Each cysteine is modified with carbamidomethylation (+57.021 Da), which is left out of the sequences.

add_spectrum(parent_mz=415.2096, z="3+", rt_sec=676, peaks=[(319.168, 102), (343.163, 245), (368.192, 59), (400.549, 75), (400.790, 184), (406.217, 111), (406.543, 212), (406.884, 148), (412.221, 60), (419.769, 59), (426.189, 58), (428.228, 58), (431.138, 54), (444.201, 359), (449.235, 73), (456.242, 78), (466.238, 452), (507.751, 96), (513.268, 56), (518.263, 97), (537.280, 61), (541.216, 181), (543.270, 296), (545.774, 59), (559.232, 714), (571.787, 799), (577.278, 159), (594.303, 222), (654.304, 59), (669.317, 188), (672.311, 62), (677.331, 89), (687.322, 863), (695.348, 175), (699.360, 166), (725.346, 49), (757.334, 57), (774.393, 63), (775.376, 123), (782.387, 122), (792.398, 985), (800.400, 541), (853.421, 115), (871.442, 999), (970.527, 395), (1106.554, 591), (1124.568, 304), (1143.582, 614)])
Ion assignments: 559.23 y4; 687.32 y5 +K; 871.44 y7 +AL; 970.53 y8 +V; 543.27 y9 2+ +D; 571.79 y10 2+ +G; 444.20 b5; 800.40 b8 +LKD; 426.19 y3-H2O; 541.22 y4-H2O; 669.32 y5-H2O; 782.39 y6-H2O; 853.42 y7-H2O; 1124.57 y10-H2O; 343.16 int GDVA
Peptide call: TGDVALKDCHK [99%]
Molecular formula: C51H86N16O18S; Theoretical neutral mass: 1242.6027 Da; Explained intensity: 53%; Bond coverage: 8 of 10; Protein match: Mucin-like protein (P43SY_001114, A0AAD5LNI3)

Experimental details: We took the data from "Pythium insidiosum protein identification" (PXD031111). Taxon: Pythium sp. PV So7. Experimental condition: strain: Pi-S; material: cell-free culture filtrate; medium: Sabouraud dextrose broth; time: 7 days; treatment: 37 °C (body temperature). Protease for the digest: trypsin. Data were collected on Bruker Daltonics micrOTOF series.